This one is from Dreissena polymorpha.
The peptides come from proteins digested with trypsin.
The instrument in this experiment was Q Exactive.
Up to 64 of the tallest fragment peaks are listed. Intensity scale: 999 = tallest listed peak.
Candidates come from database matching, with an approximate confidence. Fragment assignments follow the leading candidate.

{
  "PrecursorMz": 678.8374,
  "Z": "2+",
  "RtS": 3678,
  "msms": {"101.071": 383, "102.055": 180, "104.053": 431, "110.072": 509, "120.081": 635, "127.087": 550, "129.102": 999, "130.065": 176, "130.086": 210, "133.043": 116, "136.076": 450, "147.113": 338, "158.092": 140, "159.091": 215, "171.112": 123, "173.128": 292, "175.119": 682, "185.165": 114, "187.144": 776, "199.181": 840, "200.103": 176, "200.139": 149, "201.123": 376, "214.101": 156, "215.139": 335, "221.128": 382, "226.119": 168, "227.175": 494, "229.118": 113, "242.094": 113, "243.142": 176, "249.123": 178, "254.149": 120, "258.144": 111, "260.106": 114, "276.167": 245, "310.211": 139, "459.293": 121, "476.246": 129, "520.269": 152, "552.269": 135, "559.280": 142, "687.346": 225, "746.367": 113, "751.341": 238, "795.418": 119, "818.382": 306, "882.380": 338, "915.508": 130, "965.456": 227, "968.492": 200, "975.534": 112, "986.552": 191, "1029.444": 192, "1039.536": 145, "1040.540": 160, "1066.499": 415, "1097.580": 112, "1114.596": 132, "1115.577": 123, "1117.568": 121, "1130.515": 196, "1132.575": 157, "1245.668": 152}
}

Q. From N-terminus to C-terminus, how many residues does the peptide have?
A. A total of 11 residues.

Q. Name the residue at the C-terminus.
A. R, arginine.

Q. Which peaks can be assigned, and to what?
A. y1 +R at 175.119, y2 +T at 276.167, y4 +AE at 476.246, y6 +QM(+15.99) at 751.341, y7 +M at 882.380, y8 +F at 1029.444, b2 +LL at 227.175, y1-NH3 at 158.092, y5-CH4SO at 559.280, y6-CH4SO at 687.346, y7-CH4SO at 818.382, y8-CH4SO at 965.456, y9-CH4SO at 1066.499, b3-H2O at 310.211, a2 at 199.181, imm. Q at 101.071, imm. E at 102.055, imm. M at 104.053, imm. F at 120.081

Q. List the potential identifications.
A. LLTFMQM(+15.99)AETR
Chance of being right: 0.95

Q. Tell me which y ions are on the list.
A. y1, y2, y4, y6, y7 and y8.

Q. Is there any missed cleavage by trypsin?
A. Missed cleavages: none.